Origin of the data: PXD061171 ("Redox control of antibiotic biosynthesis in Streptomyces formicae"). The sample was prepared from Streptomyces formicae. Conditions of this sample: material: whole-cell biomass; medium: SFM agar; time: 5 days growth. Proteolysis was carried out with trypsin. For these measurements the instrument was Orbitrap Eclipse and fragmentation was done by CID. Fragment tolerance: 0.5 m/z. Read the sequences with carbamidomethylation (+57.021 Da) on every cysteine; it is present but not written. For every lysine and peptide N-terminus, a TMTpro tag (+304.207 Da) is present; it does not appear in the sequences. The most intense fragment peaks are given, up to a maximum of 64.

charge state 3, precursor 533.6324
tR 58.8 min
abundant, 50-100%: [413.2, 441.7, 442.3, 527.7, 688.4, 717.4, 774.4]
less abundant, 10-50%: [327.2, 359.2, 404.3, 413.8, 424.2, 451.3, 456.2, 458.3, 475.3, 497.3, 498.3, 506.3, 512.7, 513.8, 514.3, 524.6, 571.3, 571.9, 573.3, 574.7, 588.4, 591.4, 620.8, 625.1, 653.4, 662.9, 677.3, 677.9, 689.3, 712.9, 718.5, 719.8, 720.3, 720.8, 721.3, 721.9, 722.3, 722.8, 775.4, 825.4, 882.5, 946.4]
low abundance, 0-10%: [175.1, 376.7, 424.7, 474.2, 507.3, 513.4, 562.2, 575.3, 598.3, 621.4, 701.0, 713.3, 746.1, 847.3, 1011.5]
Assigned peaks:
175.1 → y1
359.2 → y3
458.3 → y4
573.3 → y5
688.4 → y6
825.4 → y7
413.2 → y7^2+
882.5 → y8
441.7 → y8^2+
1011.5 → y9
506.3 → y9^2+
598.3 → y11^2+
404.3 → b1
475.3 → b2
588.4 → b3
717.4 → b4
774.4 → b5
456.2 → b6^2+
513.8 → b7^2+
571.3 → b8^2+
620.8 → b9^2+
677.3 → b10^2+
712.9 → b11^2+
527.7 → precursor-H2O^3+
689.3 → y6 isotope
718.5 → b4 isotope
775.4 → b5 isotope
Match: VALEGHDDVLAR (0.99)
Formula: C63[13C]7H116N18[15N]2O22 | Explained intensity: 62% | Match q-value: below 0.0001 | Source protein: DUF124 domain-containing protein (KY5_5318, A0A291QFP7) | Protein positions: 27-38 | Species: Streptomyces formicae | Precursor neutral mass: 1597.875 Da